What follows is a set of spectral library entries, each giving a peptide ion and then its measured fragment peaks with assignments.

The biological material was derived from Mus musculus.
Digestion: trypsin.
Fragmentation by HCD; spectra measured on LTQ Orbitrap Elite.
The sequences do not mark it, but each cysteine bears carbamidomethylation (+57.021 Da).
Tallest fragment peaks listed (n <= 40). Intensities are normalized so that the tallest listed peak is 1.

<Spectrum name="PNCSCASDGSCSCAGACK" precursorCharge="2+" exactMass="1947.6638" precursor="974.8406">
<MZ>1057.383 1259.440 212.103 435.202 1330.478 307.143 372.134 1172.411 966.330 892.291 1577.538 506.240 1490.506 913.330 753.300 965.834 459.166 666.269 690.233 378.181 1000.361 129.102 1737.561 344.139 619.197 777.262 368.157 178.294 147.113 869.294 275.081 133.043 184.108 662.235 926.776 441.154 408.101 920.809 601.184 929.335</MZ>
<relInt>1.000 0.929 0.679 0.586 0.567 0.562 0.545 0.519 0.470 0.430 0.395 0.376 0.363 0.318 0.289 0.260 0.252 0.236 0.222 0.196 0.191 0.185 0.183 0.162 0.153 0.150 0.138 0.134 0.133 0.116 0.114 0.111 0.105 0.104 0.103 0.099 0.096 0.085 0.083 0.081</relInt>
<ion>"y10+" "y12+" "b2+" "y4+" "y13+" "y2+" "b3+" "y11+" "p-NH3++" "b8+" "y15+" "y5+" "y14+" "y8+" "y7+" "p-H2O++" "b4+" "y6+" "b6+" "y3+" "y9+" "y1-H2O+" "y16+" "a3+" "b5+" "b7+" "" "" "y1+" "y16++" "internal-NC" "imm C(cam)" "a2+" "a6+" "" "b4-H2O+" "internal-CSC" "" "b5-H2O+" ""</ion>
</Spectrum>
Chance of being right: 0.99

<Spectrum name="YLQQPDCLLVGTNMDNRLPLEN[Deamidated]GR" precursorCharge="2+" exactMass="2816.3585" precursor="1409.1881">
<MZ>232.141 1037.014 1400.675 1069.574 347.168 1400.184 156.626 178.290 156.571 686.347 1051.566 838.440 1143.053 175.119 573.325 156.643 329.157 1748.788 1391.676 1570.733 1028.507 1387.176 799.431 156.587 1230.618 405.214 301.162 215.114 257.125 1131.542 1198.567 1841.877 1028.008 1018.465 1216.540 599.286 249.159 1262.598 422.239 698.357</MZ>
<relInt>1.000 0.440 0.338 0.213 0.157 0.137 0.127 0.109 0.103 0.100 0.083 0.048 0.046 0.045 0.044 0.042 0.041 0.041 0.040 0.040 0.038 0.037 0.036 0.033 0.032 0.031 0.031 0.031 0.029 0.028 0.027 0.026 0.025 0.024 0.024 0.024 0.021 0.020 0.020 0.019</relInt>
<ion>"y2+" "y18++" "p-NH3++" "y9+" "y3+" "p-H2O++" "" "" "" "y6+" "y9-H2O+" "" "y20++" "y1+" "" "" "y3-H2O+" "b15+" "" "y14-NH3+" "y18-NH3++" "" "y7+" "" "b10+" "b3+" "" "y2-NH3+" "internal-QQ" "b9+" "y21-NH3++" "" "y18-H2O++" "b8+" "" "internal-PDCLL" "a2+" "y22-NH3++" "" "internal-PDCLLV"</ion>
</Spectrum>
Chance of being right: 0.99